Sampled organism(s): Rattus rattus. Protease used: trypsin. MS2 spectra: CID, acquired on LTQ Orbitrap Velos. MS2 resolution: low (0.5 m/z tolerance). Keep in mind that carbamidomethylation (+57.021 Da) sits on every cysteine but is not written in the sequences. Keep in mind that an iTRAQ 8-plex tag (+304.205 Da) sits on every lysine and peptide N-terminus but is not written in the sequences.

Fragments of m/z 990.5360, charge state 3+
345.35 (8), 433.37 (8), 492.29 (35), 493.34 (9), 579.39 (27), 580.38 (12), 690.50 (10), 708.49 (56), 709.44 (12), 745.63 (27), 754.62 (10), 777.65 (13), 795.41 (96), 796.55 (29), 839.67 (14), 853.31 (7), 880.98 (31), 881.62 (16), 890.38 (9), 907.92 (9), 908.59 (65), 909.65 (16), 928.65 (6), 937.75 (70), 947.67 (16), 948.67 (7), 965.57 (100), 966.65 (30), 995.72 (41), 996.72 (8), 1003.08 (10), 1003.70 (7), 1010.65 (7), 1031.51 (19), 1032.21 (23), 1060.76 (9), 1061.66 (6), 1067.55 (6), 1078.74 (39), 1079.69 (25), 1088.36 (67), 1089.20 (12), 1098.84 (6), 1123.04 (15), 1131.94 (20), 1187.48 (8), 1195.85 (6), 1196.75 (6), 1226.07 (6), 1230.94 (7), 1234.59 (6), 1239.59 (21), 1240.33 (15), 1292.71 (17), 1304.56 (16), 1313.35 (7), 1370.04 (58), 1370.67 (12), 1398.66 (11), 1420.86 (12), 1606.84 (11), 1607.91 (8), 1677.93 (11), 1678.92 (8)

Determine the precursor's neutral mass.
2968.586 Da, from (m/z − 1.00728) × 3.

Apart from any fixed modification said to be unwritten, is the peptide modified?
No modifications to list.

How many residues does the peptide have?
Residues: 25.

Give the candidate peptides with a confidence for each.
QFSQLSPAEQSVATLLGISESFIGR (confidence 99%)

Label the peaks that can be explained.
345.35: y_3+ +IGR
492.29: y_4+ +F
579.39: y_5+ +S
708.49: y_6+ +E
965.57: y_9+ +GIS
1078.74: y_10+ +L
1195.85: y_23++
433.37: b_1+ +Q
995.72: b_6+
1420.86: b_10+
754.62: b_11++ +S
1606.84: b_12+ +V
1003.08: b_16++
1131.94: b_19++ +GIS
1239.59: b_21++ +ES
1313.35: b_22++ +F
1370.04: b_23++ +I
1398.66: b_24++ +G
690.50: y_6-H2O+
947.67: y_9-H2O+
1060.76: y_10-H2O+
880.98: b_14-H2O++
937.75: b_15-H2O++
1230.94: b_21-H2O++
795.41: y_7+ or b_4+
839.67: y_16++ or b_13++
908.59: y_8+ or b_5+
1031.51: y_20++ or b_17++
1088.36: y_21++ or b_18++
1292.71: b_9+ or y_12+
1677.93: y_16+ or b_13+
493.34: y_4+ M+1
709.44: y_6+ M+1
948.67: y_9-H2O+ M+1
966.65: y_9+ M+1
996.72: b_6+ M+1
1079.69: y_10+ M+1
1607.91: b_12+ M+1